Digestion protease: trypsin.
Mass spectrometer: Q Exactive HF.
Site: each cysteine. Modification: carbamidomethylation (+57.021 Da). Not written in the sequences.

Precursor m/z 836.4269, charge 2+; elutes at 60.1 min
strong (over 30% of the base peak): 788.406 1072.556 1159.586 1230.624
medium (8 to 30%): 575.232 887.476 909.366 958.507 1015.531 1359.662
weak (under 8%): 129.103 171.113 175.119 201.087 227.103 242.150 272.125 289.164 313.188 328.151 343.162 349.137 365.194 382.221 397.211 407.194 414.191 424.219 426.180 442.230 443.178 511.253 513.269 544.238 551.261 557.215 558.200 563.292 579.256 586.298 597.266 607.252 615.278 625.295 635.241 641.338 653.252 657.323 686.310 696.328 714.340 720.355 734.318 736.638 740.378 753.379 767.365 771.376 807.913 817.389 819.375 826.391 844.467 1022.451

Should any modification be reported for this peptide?
No reportable modification.

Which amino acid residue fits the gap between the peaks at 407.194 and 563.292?
The residue matching the gap of 156.098 is arginine (R), residue mass 156.101.

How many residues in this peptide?
Residues: 18.

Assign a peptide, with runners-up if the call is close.
* VAAAEASGGAVPQRPSGF, probability 99%

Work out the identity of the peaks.
407.194 = y4, 563.292 = y5, 788.406 = y7, 887.476 = y8, 958.507 = y9, 1015.531 = y10, 1072.556 = y11, 1159.586 = y12, 1230.624 = y13, 1359.662 = y14, 171.113 = b2, 242.150 = b3, 313.188 = b4, 442.230 = b5, 513.269 = b6, 657.323 = b8, 714.340 = b9, 771.376 = y7-NH3, 424.219 = b5-H2O, 696.328 = b9-H2O, 767.365 = b10-H2O, 201.087 = internal-AE, 272.125 = internal-AAE, 343.162 = internal-AAAE, 382.221 = internal-PQR

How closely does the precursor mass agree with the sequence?
The calculated m/z equals 836.4261; accordingly, the error equals +1.0 ppm.